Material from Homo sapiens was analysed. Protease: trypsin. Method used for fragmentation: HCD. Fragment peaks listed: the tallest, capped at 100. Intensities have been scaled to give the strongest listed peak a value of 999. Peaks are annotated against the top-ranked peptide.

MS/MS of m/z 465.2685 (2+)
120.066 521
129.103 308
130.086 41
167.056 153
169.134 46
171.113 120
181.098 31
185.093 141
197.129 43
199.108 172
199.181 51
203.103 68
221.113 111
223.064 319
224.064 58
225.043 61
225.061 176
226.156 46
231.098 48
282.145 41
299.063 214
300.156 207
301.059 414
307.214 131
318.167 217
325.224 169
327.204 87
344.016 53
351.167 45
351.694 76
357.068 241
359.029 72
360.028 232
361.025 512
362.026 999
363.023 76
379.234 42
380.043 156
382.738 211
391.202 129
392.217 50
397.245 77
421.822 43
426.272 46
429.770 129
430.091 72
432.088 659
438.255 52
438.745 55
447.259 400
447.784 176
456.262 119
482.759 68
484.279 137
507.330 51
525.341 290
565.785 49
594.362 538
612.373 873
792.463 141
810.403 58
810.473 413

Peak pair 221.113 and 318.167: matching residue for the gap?
Delta = 97.054; match: proline (P) (residue mass 97.053).

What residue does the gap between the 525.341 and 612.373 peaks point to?
Peak-to-peak difference 87.032; matches serine (S), residue mass 87.032.

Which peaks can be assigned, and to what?
ion	m/z
y1 +T	120.066
y2 +T	221.113
y3 +P	318.167
b2 +KP	226.156
b3 +V	325.224
b4 +T	426.272
b5 +V	525.341
b6 +S	612.373
b8 +PT	810.473
y2-H2O	203.103
y3-H2O	300.156
b3-H2O	307.214
b5-H2O	507.330
b6-H2O	594.362
b8-H2O	792.463
parent-H2O++	456.262
internal PVTV	397.245
internal PVTVS	484.279

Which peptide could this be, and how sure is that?
KPVTVSPTT, 0.99

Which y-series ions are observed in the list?
y1, y2 and y3.